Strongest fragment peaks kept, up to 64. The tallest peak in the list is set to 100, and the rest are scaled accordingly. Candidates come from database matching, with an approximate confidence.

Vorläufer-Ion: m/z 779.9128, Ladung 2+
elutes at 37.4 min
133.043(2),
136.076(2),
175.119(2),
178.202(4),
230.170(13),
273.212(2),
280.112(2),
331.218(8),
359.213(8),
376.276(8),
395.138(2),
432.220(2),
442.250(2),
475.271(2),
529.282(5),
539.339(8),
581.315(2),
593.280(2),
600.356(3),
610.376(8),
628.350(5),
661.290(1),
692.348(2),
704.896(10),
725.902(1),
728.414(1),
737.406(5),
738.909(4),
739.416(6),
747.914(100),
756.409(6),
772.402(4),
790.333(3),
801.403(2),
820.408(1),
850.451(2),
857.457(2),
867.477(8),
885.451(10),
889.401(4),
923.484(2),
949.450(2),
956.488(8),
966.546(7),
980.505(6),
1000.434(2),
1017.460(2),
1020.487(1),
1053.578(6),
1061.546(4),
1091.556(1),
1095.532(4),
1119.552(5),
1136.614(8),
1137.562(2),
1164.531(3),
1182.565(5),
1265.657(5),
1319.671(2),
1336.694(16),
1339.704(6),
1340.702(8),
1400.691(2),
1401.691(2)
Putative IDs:
#1 [+229.1629]-EM[+15.9949]SVQEAYK[+229.1629]: 99%
PTMs: a TMT 6/10/11-plex tag on the N-terminus, oxidation on M2 and a TMT 6/10/11-plex tag on K9 | Monoisotopic mass: 1557.8114 Da | Precursor error: -0.3 ppm | Intensity explained: 64% | Organism: Mus musculus | Precursor neutral mass: 1557.811 Da | Order not shown by the fragments: none
Ions assigned:
136.076	immonium Y
230.170	intact tag
331.218	a1
359.213	b1
376.276	y1
442.250	b2-64
529.282	b3-64
539.339	y2
593.280	b3
610.376	y3
628.350	b4-64
692.348	b4
739.416	y4
747.914	parent-64^2
756.409	b5-64
820.408	b5
850.451	y5-17
867.477	y5
885.451	b6-64
949.450	b6
956.488	b7-64
966.546	y6
1020.487	b7
1053.578	y7
1119.552	b8-64
1136.614	y8-64

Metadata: Sample: Mus musculus. Conditions of this sample: run type: fraction series; material: liver; genotype: Hlcs floxed; time: 24 h fasted; tmt mix: eGFP-injected control and iCre-injected Hlcs liver knockout; fraction: 20. The digestion used trypsin. Instrument: Orbitrap Fusion Lumos; fragmentation: HCD.